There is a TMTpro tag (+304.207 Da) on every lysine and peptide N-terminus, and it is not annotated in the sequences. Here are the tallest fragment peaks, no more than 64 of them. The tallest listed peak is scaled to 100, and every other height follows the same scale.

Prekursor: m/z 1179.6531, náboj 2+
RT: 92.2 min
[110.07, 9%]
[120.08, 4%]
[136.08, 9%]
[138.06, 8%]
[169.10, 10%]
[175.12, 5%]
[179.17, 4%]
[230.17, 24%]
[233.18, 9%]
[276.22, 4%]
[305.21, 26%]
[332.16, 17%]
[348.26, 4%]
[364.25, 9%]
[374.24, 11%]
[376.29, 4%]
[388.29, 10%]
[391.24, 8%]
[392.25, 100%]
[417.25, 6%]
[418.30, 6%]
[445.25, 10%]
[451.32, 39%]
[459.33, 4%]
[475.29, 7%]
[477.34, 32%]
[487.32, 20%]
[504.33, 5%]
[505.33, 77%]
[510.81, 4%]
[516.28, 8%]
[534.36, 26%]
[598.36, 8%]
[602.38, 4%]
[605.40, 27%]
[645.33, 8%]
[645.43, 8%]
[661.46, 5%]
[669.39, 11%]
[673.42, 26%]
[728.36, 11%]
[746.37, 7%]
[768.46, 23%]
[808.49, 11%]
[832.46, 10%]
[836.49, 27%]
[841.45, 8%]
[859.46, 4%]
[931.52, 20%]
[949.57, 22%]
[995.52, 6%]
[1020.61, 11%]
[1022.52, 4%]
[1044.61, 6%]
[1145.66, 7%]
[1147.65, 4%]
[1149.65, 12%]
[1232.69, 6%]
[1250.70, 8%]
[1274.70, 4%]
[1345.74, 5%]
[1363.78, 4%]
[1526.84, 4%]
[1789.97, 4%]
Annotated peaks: 451.32 -> y1 +K, 598.36 -> y2 +M[Oxidation], 669.39 -> y3 +A, 832.46 -> y4 +Y, 995.52 -> y5 +Y, 392.25 -> b1 +S, 505.33 -> b2 +I, 602.38 -> b3 +P, 673.42 -> b4 +A, 836.49 -> b5 +Y, 949.57 -> b6 +L, 1020.61 -> b7 +A, 1149.65 -> b8 +E, 1250.70 -> b9 +T, 1363.78 -> b10 +L, 1526.84 -> b11 +Y, 534.36 -> y2-CH4SO, 605.40 -> y3-CH4SO, 768.46 -> y4-CH4SO, 931.52 -> y5-CH4SO, 1044.61 -> y6-CH4SO, 1145.66 -> y7-CH4SO, 1274.70 -> y8-CH4SO, 1345.74 -> y9-CH4SO, 1789.97 -> y13-CH4SO, 487.32 -> b2-H2O, 1232.69 -> b9-H2O, 364.25 -> a1, 477.34 -> a2, 645.43 -> a4, 808.49 -> a5, 1147.65 -> parent-CH4SO^2, 169.10 -> int PA, 332.16 -> int PAY, 445.25 -> int IPAY, 516.28 -> int PAYLA, 645.33 -> int PAYLAE, 136.08 -> Y immonium, 305.21 -> cleaved tag
Peptide: SIPAYLAETLYYAM[Oxidation]K (secure)
Mass error: +3.3 ppm
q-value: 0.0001
Protein's organism: Mus musculus
Precursor neutral mass: 2357.292 Da
Order taken from the database: none

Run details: Sample from Mus musculus. Proteins were cut into peptides with trypsin. Mass spectrometer Orbitrap Exploris 480, fragmentation HCD.